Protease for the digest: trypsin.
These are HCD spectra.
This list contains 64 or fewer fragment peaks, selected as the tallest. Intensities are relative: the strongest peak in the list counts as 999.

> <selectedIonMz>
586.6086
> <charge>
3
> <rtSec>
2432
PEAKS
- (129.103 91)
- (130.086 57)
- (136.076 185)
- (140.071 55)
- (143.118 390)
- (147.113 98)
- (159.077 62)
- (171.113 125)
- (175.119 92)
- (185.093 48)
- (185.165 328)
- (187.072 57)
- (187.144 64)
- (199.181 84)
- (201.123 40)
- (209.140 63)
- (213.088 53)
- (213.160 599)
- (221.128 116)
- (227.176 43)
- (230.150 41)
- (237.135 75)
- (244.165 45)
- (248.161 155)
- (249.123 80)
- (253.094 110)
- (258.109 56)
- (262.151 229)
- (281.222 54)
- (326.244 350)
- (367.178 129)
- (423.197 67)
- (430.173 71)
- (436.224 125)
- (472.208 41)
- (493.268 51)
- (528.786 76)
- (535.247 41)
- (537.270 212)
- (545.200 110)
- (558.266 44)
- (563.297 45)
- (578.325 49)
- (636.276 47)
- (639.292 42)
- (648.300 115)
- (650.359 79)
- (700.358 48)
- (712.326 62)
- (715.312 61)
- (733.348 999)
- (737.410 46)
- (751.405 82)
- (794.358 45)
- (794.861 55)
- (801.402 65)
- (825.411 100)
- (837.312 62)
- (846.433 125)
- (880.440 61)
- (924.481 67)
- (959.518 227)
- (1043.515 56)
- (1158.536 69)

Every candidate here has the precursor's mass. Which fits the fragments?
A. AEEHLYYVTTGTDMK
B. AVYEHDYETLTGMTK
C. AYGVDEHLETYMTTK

(B)

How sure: 0.99
Interpreted peaks: a2 = 143.118, y5 = 537.270, immonium Y = 136.076, y2 = 248.161, b2 = 171.113, y4 = 436.224, y11++ = 648.300, int(YEHD) = 545.200, y1 = 147.113, y1-H2O = 129.103, y7 = 751.405, y6 = 650.359, int(YEH) = 430.173, y10 = 1158.536, y8 = 880.440, b6 = 715.312, y1-NH3 = 130.086, y9 = 1043.515, y13++ isotope = 794.861, y13++ = 794.358, y11-H2O++ = 639.292, y2-H2O = 230.150
Likely interfering peptide: LVLLPTSADSR, charge 2, m/z 586.34; its peaks: y1 = 175.119, b2 = 213.160, y2 = 262.151, b3 = 326.244, y5 = 535.247, y7 = 733.348, y8 = 846.433, y9 = 959.518